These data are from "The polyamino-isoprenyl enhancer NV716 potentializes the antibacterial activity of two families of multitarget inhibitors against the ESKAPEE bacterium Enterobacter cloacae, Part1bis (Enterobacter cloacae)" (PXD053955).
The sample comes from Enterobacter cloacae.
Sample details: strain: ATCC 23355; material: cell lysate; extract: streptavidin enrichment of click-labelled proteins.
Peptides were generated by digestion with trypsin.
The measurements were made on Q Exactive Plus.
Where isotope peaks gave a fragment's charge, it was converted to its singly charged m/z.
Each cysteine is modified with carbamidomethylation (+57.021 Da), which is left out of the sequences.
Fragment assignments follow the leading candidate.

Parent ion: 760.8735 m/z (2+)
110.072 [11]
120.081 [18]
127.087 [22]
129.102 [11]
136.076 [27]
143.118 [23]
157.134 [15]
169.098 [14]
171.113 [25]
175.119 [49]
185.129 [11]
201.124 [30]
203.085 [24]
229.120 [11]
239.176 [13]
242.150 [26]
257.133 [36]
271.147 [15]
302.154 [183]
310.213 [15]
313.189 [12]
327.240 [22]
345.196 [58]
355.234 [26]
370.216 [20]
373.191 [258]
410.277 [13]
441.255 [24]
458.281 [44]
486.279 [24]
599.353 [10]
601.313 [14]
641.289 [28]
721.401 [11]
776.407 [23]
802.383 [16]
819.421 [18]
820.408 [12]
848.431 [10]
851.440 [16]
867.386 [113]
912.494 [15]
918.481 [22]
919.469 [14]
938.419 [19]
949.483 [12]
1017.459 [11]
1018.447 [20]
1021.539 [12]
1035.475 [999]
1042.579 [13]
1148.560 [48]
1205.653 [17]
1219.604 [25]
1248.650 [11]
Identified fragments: 136.08 Imm-Y, 143.12 a2, 157.13 int AI-CO, 169.10 int PA, 171.11 b2, 175.12 y1, 185.13 int AI, 203.09 int MA, 302.15 b3, 345.20 a4, 373.19 b4, 458.28 a5, 486.28 b5, 641.29 y5, 867.39 y7, 938.42 y8, 949.48 b10-H2O, 1017.46 y9-H2O, 1018.45 y9-NH3, 1035.48 y9, 1148.56 y10, 1219.60 y11
Best match: GLMAIPAPESSYER
How sure: very high
Chemical formula: C66H105N17O22S | Mass error: -1.1 ppm | Cleavages seen: 8 of 13 | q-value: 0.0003 | Order not fixed by the main ion series: G1-L2, P8-E9, S10-E13